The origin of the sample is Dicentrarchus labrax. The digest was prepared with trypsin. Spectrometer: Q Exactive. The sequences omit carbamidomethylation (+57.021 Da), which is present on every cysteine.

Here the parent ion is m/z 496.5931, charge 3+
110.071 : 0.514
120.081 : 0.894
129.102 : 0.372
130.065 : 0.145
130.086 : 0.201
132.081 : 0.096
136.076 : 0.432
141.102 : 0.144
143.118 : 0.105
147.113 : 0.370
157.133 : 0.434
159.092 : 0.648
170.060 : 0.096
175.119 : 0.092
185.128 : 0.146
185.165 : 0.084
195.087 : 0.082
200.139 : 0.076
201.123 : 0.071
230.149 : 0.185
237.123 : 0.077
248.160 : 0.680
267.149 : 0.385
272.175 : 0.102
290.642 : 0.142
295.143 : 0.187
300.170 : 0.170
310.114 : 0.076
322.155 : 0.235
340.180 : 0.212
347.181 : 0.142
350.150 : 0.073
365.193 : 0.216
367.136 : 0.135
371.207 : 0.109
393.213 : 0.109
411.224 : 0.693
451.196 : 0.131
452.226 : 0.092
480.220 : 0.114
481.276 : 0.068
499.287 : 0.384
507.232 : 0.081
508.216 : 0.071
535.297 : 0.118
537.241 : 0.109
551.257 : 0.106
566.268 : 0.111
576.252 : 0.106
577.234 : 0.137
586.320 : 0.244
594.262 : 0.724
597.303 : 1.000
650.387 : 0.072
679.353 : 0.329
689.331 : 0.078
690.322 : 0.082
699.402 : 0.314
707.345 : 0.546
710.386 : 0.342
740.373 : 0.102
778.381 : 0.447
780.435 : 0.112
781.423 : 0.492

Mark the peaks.
110.071 imm. H, 129.102 y1-H2O, 130.086 y1-NH3, 136.076 imm. Y, 147.113 y1, 157.133 internal IA-CO, 159.092 imm. W, 185.128 internal IA, 195.087 internal HG, 200.139 a2, 230.149 y2-H2O, 248.160 y2, 272.175 internal IW-CO, 290.642 y4-NH3^2, 300.170 internal IW, 310.114 internal HGD, 322.155 internal WY-CO, 347.181 b3-H2O, 350.150 internal WY, 365.193 b3, 367.136 internal HGDG, 371.207 internal AIW, 393.213 y3-H2O, 411.224 y3, 451.196 internal WYT, 537.241 b5, 566.268 a6, 576.252 b6-H2O, 577.234 b6-NH3, 594.262 b6, 597.303 y4, 679.353 a7, 689.331 b7-H2O, 690.322 b7-NH3, 707.345 b7, 710.386 y5, 778.381 b8, 781.423 y6

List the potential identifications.
NLHGDGIAIWYTK
ID confidence: confident, 99%

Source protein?
L-type lectin-like domain-containing protein (lman2, A0A8P4GA98), residues 117 to 129.

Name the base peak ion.
The signal at m/z 597.303 is annotated y4: the last 4 residues (WYTK), charge 1+.

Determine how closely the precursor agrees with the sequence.
The calculated m/z is 496.5929, so the error is +0.4 ppm.

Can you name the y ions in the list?
y1, y2, y3, y4, y5 and y6.